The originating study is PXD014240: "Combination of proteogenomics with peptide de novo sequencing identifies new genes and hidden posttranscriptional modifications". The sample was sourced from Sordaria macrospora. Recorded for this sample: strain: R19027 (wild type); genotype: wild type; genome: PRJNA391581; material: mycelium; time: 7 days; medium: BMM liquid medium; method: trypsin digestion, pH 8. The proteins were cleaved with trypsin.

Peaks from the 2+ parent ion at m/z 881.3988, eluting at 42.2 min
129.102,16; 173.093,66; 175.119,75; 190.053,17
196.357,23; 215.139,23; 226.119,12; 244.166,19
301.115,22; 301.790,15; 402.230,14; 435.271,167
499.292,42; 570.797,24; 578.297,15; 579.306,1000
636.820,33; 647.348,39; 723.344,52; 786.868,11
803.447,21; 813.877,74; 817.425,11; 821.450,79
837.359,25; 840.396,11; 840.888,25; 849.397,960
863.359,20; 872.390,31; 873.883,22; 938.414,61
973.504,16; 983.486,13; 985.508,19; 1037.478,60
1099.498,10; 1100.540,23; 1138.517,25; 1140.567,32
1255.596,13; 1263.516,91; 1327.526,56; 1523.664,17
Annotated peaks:
mz,ion
175.119,y1
190.053,b1
226.119,int(PQ)
301.115,int(NGE)
435.271,y3
570.797,y9-NH3^2+
579.306,y9^2+
636.820,y10^2+
647.348,y5
723.344,int(PQERPD)
786.868,y13^2+
803.447,y6
849.397,precursor-CH4SO^2+
872.390,precursor-H2O^2+
1255.596,y10-NH3
1263.516,b11-CH4SO
1327.526,b11
Putative peptide: [Acetyl]-M[Oxidation]NGEDPQERPDFIR
Match confidence: 0.99
Modifications: acetylation on the N-terminus and oxidation on M1
Chemical formula: C73H112N22O27S
Bond coverage: 7 of 13
From protein: Eukaryotic translation initiation factor 3 subunit K (SMACR_06053, A0A8S8ZHC4)
Residues: 1-14
Precursor neutral mass: 1760.783 Da
Residues the ladder does not order: N2-E4, P6-E8, P10-D11, F12-I13